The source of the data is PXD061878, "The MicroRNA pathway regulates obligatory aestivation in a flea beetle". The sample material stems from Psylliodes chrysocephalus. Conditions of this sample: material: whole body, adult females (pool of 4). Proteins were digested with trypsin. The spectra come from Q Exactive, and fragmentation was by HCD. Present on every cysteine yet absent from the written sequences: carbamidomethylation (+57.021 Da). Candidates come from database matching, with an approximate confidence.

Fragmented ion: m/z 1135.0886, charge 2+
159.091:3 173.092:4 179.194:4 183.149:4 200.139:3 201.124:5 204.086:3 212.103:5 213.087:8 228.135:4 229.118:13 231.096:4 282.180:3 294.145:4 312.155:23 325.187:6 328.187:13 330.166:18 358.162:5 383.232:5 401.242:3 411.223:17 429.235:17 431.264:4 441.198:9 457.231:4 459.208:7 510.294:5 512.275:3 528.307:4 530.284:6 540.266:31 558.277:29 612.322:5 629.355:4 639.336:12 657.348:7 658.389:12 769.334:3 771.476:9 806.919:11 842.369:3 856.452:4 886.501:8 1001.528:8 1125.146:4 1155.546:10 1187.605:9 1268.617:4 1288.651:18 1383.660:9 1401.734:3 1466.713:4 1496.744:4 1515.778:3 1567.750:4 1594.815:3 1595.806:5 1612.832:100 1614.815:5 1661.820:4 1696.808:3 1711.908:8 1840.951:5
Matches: {"ETVVEVPNITWDDIGGLANVK": "very strong"}
Monoisotopic mass: 2268.1638 Da; Error: -0.5 ppm; Share of listed intensity explained: 77%; Bonds covered: 14 of 20; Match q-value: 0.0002; Protein: vesicle-fusing ATPase (PSYICH_LOCUS3074, A0A9P0G9Y4); Location: 464-484; Organism: Psylliodes chrysocephalus; Measured neutral mass: 2268.163 Da; Order taken from the database: E1-T2, G15-L17, A18-K21
What each peak is: [(1612.83, "y15"), (540.27, "b5-H2O"), (558.28, "b5"), (312.16, "b3-H2O"), (330.17, "b3"), (1288.65, "y12"), (411.22, "b4-H2O"), (429.24, "b4"), (229.12, "int VE"), (328.19, "int VVE"), (658.39, "y7"), (639.34, "b6-H2O"), (806.92, "y15²⁺"), (1187.61, "y11"), (771.48, "y8"), (886.50, "y9"), (1711.91, "y16"), (1001.53, "y10"), (213.09, "b2-H2O"), (657.35, "b6"), (530.28, "a5"), (325.19, "int PNI"), (1840.95, "y17"), (212.10, "int PN"), (1595.81, "y15-NH3"), (201.12, "int TV"), (231.10, "b2"), (228.14, "int NI"), (431.26, "y4"), (856.45, "y16²⁺"), (159.09, "immonium W"), (1401.73, "y13"), (200.14, "int NI-CO"), (401.24, "a4"), (1594.82, "y15-H2O"), (1515.78, "y14")]